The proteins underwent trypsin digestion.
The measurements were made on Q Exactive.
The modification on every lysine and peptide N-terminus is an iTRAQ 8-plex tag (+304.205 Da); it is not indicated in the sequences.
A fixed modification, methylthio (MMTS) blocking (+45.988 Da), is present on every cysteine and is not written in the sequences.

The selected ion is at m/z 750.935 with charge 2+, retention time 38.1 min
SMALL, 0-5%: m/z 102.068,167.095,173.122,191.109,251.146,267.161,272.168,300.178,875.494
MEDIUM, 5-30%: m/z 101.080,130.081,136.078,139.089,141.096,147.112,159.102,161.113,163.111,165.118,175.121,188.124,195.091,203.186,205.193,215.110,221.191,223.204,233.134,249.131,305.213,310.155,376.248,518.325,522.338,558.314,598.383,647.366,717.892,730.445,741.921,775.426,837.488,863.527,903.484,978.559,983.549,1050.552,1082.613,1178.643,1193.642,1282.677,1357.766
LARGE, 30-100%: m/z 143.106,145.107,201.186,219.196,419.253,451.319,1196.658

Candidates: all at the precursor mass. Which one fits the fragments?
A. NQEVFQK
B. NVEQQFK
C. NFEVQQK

B: NVEQQFK.

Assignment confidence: near certain
Interpreted peaks: y1 = 451.319; y2 = 598.383; y5 = 983.549; y6 = 1082.613; b1 = 419.253; b2 = 518.325; b3 = 647.366; b4 = 775.426; b5 = 903.484; b6 = 1050.552; a5 = 875.494; intact tag = 305.213